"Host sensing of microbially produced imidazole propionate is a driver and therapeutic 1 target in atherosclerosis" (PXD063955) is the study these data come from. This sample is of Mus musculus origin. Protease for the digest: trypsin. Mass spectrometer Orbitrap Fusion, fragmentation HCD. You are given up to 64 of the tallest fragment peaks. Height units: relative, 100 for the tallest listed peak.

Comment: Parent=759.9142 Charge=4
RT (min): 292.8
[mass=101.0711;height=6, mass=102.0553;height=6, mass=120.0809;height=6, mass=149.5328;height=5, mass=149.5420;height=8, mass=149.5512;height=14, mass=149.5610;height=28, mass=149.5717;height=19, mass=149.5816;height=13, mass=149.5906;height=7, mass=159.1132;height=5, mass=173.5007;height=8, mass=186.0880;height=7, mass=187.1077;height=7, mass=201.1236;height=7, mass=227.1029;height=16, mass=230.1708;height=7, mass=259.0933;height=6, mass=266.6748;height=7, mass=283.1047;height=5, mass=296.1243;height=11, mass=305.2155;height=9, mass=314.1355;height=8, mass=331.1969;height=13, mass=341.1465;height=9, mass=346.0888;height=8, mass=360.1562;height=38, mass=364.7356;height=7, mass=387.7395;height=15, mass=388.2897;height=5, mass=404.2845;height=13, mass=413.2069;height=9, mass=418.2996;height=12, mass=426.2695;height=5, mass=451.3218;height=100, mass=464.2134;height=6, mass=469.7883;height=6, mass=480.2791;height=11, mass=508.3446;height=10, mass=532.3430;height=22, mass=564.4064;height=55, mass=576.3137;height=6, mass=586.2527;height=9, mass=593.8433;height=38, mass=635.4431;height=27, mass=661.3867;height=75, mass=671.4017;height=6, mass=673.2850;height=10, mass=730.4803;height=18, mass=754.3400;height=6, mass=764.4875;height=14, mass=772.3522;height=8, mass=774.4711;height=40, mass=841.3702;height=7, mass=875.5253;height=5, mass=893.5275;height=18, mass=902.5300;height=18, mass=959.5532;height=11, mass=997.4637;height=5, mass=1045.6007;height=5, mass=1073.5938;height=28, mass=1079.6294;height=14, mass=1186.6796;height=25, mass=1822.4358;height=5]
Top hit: [TMTpro]-VQELQGNLPFDPESVSVEEALK[TMTpro]
Confidence: 99%
Alternative assignments: none
Chemical formula: C123[13C]14H220N28[15N]4O44
Calculated monoisotopic mass: 3035.6312 Da
Precursor mass error: -1.2 ppm
Matched intensity: 65%
Bond coverage: 14 of 21
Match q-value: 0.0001
Organism: Mus musculus
Precursor neutral mass: 3035.628 Da
Order not fixed by the main ion series: P9-V15, S16-V17
Explained peaks: {"imm Q": 101.0711, "imm E": 102.0553, "imm F": 120.0809, "internal-SV-CO": 159.1132, "internal-QG": 186.0880, "internal-SV": 187.1077, "internal-PE": 227.1029, "internal-EE": 259.0933, "internal-PES-H2O": 296.1243, "intact tag": 305.2155, "internal-PES": 314.1355, "internal-PFD": 360.1562, "b1": 404.2845, "internal-PESV": 413.2069, "y1": 451.3218, "b2": 532.3430, "y2": 564.4064, "internal-PFDPE": 586.2527, "y3": 635.4431, "b3": 661.3867, "internal-PFDPES": 673.2850, "y4": 764.4875, "b4": 774.4711, "y5-H2O": 875.5253, "y5": 893.5275, "b5": 902.5300, "b6": 959.5532, "a7": 1045.6007, "b7": 1073.5938, "y7": 1079.6294, "b8": 1186.6796}